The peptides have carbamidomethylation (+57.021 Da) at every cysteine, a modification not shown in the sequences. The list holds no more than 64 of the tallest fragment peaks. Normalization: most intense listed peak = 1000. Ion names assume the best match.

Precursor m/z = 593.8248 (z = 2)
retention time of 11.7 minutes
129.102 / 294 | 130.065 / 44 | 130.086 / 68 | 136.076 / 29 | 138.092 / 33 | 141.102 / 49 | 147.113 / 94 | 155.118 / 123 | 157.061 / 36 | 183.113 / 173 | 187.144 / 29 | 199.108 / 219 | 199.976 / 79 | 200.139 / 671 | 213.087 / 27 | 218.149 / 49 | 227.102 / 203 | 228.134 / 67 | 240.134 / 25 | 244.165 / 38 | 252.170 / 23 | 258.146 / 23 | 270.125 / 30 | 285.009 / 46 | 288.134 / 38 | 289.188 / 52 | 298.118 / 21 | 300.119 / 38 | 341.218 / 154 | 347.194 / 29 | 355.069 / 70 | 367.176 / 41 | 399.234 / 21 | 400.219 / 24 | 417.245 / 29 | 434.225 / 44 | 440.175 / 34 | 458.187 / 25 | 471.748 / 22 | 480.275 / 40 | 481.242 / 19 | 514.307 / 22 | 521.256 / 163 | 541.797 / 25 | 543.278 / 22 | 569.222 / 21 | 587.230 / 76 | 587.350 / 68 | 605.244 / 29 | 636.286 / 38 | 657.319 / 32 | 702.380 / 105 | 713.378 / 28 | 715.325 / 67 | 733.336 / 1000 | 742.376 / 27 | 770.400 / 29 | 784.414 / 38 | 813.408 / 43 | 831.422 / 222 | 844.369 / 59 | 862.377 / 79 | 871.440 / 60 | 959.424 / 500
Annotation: y1 +K 147.113, y2 +A 218.149, y3 +A 289.188, y4 +Q 417.245, y6 +GI 587.350, y7 +D 702.380, y8 +E 831.422, b2 +NL 228.134, b6 657.319, b7 +I 770.400, y1-18 129.102, y1-17 130.086, y4-18 399.234, y4-17 400.219, y8-18 813.408, y9-17^2+ 471.748, a2 200.139
Hits:
#1 NLKEDGIQAAK | 99%
Elemental formula: C50H87N15O18
Bond coverage: 9 of 10
Order not shown by the fragments: N1-L2
Looks chimeric with: NLPEPDSSAEK/2 at m/z 593.78, with y3 347.194, y4 434.225, y5 521.256, y6 636.286, y7 733.336, y8 862.377, y9 959.424

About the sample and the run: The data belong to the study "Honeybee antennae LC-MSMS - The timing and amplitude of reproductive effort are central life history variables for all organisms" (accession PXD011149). Biological source: Apis mellifera. Digestion protease: trypsin. Spectra from Q Exactive.